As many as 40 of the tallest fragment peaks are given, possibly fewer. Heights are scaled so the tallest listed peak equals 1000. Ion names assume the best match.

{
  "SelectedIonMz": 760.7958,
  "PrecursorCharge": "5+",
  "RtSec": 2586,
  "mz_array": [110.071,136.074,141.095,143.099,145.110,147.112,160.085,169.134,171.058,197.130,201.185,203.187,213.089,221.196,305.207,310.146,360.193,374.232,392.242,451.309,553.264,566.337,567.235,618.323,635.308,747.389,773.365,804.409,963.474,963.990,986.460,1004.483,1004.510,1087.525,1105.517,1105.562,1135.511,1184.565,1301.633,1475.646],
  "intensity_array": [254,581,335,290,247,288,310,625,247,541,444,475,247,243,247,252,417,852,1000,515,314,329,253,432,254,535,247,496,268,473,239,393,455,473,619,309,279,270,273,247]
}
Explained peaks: 451.309: y1 +K(itraq8); 566.337: y2 +D; 963.474: y15^2; 392.242: b1 +(itraq8)-S; 618.323: b3 +PE; 747.389: b4 +E; 804.409: b5 +G; 1004.483: b7 +AE; 1105.517: b8 +T; 1301.633: b10 +PV; 986.460: b7-H2O; 1087.525: b8-H2O; 1184.565: b9-H2O; 567.235: int PPDAEG; 110.071: imm H; 136.074: imm Y; 305.207: intact tag
Shortlist:
* (itraq8)-SPEEGAETPVYLALLPPDAEGPHGQFVQDK(itraq8): 0.90
Mods: an iTRAQ 8-plex tag on the N-terminus and an iTRAQ 8-plex tag on K30 | Error: -3.7 ppm | Explained intensity: 46% | Backbone bonds with an ion: 10 of 29 | Order not fixed by the main ion series: P2-E3, A6-E7, P9-V10, Y11-L15, P16-Q28

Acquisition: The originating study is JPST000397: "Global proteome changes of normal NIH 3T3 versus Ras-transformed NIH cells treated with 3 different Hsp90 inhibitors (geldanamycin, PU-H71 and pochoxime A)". Sample species: Mus musculus. Conditions of this sample: material: cultured fibroblast cells; time: 24 h treatment; medium: DMEM with 10% fetal bovine serum; mixed in run: normal NIH-3T3 and Ras-transformed NIH-3T3 cells treated with vehicle (DMSO), geldanamycin, PU-H71 or pochoxime A. The proteins had been digested by trypsin. Source instrument: TripleTOF 5600.